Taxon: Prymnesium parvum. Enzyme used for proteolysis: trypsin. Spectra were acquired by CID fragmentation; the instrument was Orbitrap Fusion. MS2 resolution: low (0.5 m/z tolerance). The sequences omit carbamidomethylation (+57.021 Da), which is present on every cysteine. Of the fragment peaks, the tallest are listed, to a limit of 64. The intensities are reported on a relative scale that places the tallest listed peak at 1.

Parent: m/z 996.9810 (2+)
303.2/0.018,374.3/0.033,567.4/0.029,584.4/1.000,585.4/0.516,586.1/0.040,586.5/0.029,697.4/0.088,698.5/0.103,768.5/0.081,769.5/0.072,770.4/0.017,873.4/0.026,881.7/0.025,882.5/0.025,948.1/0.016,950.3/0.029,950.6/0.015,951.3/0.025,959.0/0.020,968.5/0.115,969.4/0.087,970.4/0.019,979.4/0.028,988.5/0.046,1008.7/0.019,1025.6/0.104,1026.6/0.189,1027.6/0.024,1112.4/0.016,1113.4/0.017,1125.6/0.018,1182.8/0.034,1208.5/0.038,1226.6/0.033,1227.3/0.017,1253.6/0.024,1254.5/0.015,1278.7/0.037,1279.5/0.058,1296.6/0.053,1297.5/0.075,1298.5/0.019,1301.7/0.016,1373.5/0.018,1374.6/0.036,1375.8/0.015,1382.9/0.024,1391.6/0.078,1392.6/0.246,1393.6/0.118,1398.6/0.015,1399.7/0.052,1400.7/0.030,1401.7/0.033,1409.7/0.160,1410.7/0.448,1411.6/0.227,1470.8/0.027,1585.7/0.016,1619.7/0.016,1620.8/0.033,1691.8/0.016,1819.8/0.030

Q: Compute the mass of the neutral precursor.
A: Applying (m/z − 1.00728) × 2 yields 1991.947 Da.

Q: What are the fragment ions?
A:
374.3: y3
584.4: y5
697.4: y6
768.5: y7
881.7: y8
1025.6: y10
968.5: b9
1296.6: b13
1409.7: b14
950.6: y9-H2O
950.3: b9-H2O
1208.5: b12-NH3
1278.7: b13-H2O
1279.5: b13-NH3
1391.6: b14-H2O
1392.6: b14-NH3
585.4: y5 iso1
969.4: b9 iso1
1393.6: b14-NH3 iso1

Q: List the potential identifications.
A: TFCDAGCGVGSLAIPLAQR
Match probability: 0.99
Could also be: nothing close

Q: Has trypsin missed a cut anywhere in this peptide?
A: No site was missed.

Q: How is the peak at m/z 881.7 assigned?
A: The peak at m/z 881.7 is y8: the last 8 residues (LAIPLAQR), charge 1+.